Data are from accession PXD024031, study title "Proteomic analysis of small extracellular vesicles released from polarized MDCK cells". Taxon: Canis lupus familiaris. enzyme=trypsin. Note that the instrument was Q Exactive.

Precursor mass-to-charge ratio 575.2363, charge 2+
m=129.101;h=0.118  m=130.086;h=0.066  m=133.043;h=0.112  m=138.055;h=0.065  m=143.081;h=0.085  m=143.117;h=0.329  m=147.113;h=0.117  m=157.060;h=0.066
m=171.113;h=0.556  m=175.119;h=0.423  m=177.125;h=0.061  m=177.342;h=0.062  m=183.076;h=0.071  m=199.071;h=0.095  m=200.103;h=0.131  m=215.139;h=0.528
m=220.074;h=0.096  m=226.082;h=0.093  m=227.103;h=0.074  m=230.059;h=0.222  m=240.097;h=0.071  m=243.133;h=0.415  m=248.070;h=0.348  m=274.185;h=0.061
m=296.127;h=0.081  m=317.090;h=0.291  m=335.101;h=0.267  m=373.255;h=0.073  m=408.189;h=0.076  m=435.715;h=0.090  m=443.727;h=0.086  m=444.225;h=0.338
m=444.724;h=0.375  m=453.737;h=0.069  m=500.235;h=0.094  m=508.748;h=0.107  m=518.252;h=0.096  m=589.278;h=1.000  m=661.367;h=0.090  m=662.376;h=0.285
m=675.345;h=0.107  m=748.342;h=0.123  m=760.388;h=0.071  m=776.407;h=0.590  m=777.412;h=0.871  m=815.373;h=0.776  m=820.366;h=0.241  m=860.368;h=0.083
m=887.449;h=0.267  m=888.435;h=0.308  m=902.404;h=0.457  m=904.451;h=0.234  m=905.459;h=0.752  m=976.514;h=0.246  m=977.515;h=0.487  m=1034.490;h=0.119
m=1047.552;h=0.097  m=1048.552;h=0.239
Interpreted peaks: y5 (589.278), y7 (815.373), y8 (902.404), y1 (175.119), b2 (248.070), b3-H2O (317.090), b3 (335.101), b2-H2O (230.059), a1 (133.043), a2 (220.074), y7^2 (408.189)
Proposed sequence: C(cam)SSPEPMADR (0.90)
Error: -0.9 ppm
Explained intensity: 30%
Observed mass: 1148.458 Da
Stretches of unproven order: C1-S2, P4-E5, P6-D9